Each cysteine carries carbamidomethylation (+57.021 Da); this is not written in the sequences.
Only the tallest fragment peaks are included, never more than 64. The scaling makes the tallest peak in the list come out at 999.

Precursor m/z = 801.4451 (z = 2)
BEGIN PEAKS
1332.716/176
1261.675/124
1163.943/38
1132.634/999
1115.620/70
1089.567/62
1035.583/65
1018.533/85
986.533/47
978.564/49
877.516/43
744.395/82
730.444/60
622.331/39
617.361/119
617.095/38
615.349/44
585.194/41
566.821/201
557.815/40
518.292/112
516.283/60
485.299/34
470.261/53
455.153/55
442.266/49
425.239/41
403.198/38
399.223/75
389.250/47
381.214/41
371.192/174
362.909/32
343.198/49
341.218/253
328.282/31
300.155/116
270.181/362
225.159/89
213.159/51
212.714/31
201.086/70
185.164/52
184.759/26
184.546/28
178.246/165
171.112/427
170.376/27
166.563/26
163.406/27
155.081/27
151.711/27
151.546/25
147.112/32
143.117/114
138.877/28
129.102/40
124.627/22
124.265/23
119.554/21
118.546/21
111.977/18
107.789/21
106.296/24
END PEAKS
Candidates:
  AVVAEPGTFIVENKK | 99%
Elemental formula: C73H120N18O22
Calculated monoisotopic mass: 1600.8825 Da
Precursor mass error: -4.2 ppm
Matched intensity: 72%
Bond coverage: 12 of 14
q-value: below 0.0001
From protein: Methionyl-tRNA formyltransferase (fmt, A0A2M8M6T4)
Location: 283-297
Organism: Prevotella intermedia
Precursor neutral mass: 1600.876 Da
Residues whose order the peaks leave open: A1-V2, N13-K14
Peak annotations:
129.10,y1-H2O
143.12,a2
147.11,y1
155.08,PG internal
171.11,b2
185.16,IV-CO internal
201.09,AE internal
213.16,IV internal
270.18,b3
300.16,VAE internal
341.22,b4
389.25,y3
399.22,VVAE internal
403.20,PGTF internal
442.27,a5
470.26,b5
516.28,PGTFI internal
518.29,y4
557.82,y10-H2O++
566.82,y10++
615.35,PGTFIV internal
617.36,y5
622.33,y11-H2O++
730.44,y6
877.52,y7
978.56,y8
1035.58,y9
1132.63,y10
1261.68,y11
1332.72,y12

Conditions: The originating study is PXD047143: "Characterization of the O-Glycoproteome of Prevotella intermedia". Derived from Prevotella intermedia ATCC 25611 = DSM 20706. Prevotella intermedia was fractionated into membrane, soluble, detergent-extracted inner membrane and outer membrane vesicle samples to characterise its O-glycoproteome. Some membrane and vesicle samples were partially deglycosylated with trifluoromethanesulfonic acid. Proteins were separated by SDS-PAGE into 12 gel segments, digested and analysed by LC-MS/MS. Recorded for this sample: strain: ATCC 25611. Proteolysis: trypsin. Acquired on Orbitrap Fusion Lumos.